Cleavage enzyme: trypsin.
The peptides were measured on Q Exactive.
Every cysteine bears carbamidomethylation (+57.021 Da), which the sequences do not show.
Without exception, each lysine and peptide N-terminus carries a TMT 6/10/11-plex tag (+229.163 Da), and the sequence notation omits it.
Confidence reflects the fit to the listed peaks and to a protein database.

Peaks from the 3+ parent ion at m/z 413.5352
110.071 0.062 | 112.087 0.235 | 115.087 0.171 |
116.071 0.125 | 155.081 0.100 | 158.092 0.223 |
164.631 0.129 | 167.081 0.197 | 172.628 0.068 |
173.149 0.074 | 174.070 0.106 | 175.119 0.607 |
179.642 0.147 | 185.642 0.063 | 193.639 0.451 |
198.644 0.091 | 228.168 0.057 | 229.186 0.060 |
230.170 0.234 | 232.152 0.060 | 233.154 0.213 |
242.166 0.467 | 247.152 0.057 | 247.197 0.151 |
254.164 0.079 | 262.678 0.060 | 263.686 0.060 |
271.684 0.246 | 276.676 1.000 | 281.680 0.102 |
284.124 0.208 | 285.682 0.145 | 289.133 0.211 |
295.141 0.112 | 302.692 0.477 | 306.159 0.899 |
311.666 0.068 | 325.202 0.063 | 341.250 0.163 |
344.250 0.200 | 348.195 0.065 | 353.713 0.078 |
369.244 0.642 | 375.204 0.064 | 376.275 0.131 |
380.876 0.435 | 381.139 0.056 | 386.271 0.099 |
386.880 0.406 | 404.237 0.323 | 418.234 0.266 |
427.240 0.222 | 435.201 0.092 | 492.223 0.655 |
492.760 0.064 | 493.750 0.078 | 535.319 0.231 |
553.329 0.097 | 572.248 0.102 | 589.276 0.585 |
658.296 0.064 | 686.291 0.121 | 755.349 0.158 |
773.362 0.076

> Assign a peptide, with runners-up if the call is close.
  RPS[Phospho]PGEMR: very high

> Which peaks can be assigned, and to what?
112.087 imm. R-NH3 | 155.081 internal PG | 158.092 y1-NH3 | 175.119 y1 | 193.639 b1++ | 230.170 intact tag | 242.166 b2++ | 276.676 b3-H3PO4++ | 284.124 internal PGE | 289.133 y2-NH3 | 295.141 y5++ | 306.159 y2 | 325.202 b4-H3PO4++ | 353.713 b5-H3PO4++ | 380.876 precursor-H3PO4+++ | 386.271 b1 | 418.234 b6-H3PO4++ | 435.201 y3 | 492.223 y4 | 572.248 y5-NH3 | 589.276 y5 | 658.296 y6-H3PO4 | 755.349 y7-H3PO4

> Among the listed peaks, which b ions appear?
b1 and b2.

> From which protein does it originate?
Phostensin (PPP1R18, Q6NYC8), residues 123 to 130.